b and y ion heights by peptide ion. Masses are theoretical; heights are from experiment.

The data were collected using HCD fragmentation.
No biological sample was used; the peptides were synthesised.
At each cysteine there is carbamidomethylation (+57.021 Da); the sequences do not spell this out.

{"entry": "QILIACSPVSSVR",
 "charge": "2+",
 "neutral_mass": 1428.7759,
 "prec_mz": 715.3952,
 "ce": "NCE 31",
 "Mz": [1255.672,1188.641,1075.556,962.472,891.435,731.405,699.386,644.373,539.355,448.251,446.221,355.234,322.690,242.150,175.119],
 "h": [1,55,47,100,48,23,1,17,2,6,3,69,2,59,42],
 "ion": ["b12","y11","y10","y9","y8","y7","b6","y6","b5","y4","y8^2","b3","y6^2","b2","y1"]}

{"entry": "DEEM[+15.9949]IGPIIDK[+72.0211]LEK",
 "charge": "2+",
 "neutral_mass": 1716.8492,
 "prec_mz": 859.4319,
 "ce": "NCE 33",
 "Mz": [1197.709,1084.625,1027.603,817.467,704.383,691.260,589.356,521.155,389.239,374.119,276.155,245.077,147.113],
 "h": [22,100,49,25,27,4,17,49,6,52,8,35,10],
 "ion": ["y10","y9","y8","y6","y5","b6","y4","b4","y3","b3","y2","b2","y1"]}

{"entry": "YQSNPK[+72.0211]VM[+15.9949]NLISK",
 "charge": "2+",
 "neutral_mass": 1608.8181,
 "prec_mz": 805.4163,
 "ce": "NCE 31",
 "Mz": [1376.688,1318.703,1231.672,1150.520,1117.629,1020.576,889.441,820.460,732.364,721.391,632.306,616.339,590.257,574.356,559.318,493.204,460.313,445.224,379.161,347.229,292.129,234.145,147.113],
 "h": [1,24,4,1,56,3,7,21,10,36,18,5,18,2,59,12,6,1,24,20,100,51,36],
 "ion": ["b11","y11","y10","b9","y9","y8","b7","y7","b12^2","y6","b10^2","y10^2","b5","y5","y9^2","b4","y4","b7^2","b3","y3","b2","y2","y1"]}